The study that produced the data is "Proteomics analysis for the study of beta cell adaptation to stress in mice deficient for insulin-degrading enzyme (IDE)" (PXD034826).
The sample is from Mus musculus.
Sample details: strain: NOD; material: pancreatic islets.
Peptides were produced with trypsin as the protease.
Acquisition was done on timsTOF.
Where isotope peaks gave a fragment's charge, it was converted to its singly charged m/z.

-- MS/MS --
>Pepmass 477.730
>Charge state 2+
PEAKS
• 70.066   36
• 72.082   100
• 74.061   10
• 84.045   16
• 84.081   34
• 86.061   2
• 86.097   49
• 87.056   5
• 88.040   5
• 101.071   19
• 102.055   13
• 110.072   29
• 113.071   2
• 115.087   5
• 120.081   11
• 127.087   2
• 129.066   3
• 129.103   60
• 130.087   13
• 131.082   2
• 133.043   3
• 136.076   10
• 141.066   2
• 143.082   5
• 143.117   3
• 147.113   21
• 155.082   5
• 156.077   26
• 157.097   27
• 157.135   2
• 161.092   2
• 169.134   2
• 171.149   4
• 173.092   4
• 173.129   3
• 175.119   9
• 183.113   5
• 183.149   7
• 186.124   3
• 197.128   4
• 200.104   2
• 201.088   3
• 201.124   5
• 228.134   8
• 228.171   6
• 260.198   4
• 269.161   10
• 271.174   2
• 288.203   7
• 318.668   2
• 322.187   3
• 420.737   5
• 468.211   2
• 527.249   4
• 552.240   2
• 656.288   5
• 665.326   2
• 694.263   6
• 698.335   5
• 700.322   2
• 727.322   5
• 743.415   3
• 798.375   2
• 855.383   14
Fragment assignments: 156.08 y1+, 269.16 y2+, 527.25 y4+, 656.29 y5+, 727.32 y6+, 855.38 y8+, 157.10 b2+, 228.13 b3+, 129.10 a2+, 101.07 int(GA-CO), 115.09 int(AA-CO), 129.07 int(GA), 143.08 int(AA), 173.09 int(AE-CO), 200.10 int(GAA), 201.09 int(AE), 72.08 Imm-V, 84.05 Imm-E-H2O, 86.10 Imm-L/I, 102.06 Imm-E, 110.07 Imm-H
Assignment: VGAAEEELH
Chance of being right: 0.99
Competing matches: none
Calculated monoisotopic mass: 953.4454 Da
Explained intensity: 61%
Bonds covered: 7 of 8
Organism: Mus musculus
Specificity: one end was not made by the enzyme
Order not fixed by the main ion series: none